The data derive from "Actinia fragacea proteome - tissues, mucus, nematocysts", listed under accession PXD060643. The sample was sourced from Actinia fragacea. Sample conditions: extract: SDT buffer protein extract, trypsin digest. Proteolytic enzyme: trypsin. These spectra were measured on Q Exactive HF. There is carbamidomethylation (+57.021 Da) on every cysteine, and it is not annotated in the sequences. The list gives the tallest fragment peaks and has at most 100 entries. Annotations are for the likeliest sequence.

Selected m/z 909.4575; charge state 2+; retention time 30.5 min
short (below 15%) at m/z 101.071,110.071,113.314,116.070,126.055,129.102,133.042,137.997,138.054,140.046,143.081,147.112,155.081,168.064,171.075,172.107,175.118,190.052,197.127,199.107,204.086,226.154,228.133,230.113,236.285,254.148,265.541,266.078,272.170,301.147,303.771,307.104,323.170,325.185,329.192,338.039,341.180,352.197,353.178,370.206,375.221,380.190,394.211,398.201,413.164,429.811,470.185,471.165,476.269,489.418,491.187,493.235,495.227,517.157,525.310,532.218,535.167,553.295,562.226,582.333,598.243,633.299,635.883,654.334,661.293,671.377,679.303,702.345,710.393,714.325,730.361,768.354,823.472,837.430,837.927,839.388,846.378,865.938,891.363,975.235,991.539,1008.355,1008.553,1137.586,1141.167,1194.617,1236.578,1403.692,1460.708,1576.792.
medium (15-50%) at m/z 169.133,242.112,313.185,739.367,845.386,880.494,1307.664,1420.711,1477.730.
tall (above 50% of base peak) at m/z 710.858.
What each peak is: 175.118: y1; 272.170: y2; 329.192: y3; 525.310: y5; 582.333: y6; 710.393: y7; 823.472: y8; 880.494: y9; 1008.553: y10; 1137.586: y11; 1194.617: y12; 1307.664: y13; 654.334: y13 2+; 1420.711: y14; 710.858: y14 2+; 1477.730: y15; 739.367: y15 2+; 1576.792: y16; 837.430: y17 2+; 865.938: y18 2+; 242.112: b3; 341.180: b4; 398.201: b5; 1236.578: b13; 1403.692: y14-NH3; 702.345: y14-NH3 2+; 1460.708: y15-NH3; 730.361: y15-H2O 2+; 323.170: b4-H2O; 380.190: b5-H2O; 493.235: b6-H2O; 313.185: a4; 370.206: a5; 143.081: internal GP[+15.9949]-CO; 155.081: internal GP; 169.133: internal PV-CO; 171.075: internal GP[+15.9949]; 197.127: internal PV; 254.148: internal GPV; 413.164: internal P[+15.9949]P[+15.9949]GE; 598.243: internal P[+15.9949]P[+15.9949]GEQG; 101.071: Q immonium; 837.927: y17 2+ isotope
First choice: SGPVGP[+15.9949]P[+15.9949]GEQGIQGPVGPR
ID confidence: probable
Modified residues: oxidation on P6 and oxidation on P7; Molecular formula: C77H124N24O27; Monoisotopic mass: 1816.9068 Da; Intensity explained: 78%; Protein match: Collagen alpha-1(I) chain-like (LOC116308258, A0A6P8J9T5); Protein positions: 999-1017